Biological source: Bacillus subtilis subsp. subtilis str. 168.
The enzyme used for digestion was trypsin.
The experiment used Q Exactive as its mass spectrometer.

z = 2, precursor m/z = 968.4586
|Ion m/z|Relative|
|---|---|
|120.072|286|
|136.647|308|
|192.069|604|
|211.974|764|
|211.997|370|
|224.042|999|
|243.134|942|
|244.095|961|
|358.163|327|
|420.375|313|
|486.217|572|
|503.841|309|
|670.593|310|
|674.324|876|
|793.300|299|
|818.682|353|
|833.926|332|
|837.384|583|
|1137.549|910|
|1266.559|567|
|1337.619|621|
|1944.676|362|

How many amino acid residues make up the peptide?
The peptide is 17 residues long.

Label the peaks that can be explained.
y6 at 674.324, y7 at 837.384, y10 at 1137.549, y11 at 1266.559, y12 at 1337.619, b2 at 243.134, b3 at 358.163, b4 at 486.217, internal DQ at 244.095

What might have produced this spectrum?
1) IEDQLAETAQYHGINSF (99%)

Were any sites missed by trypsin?
None.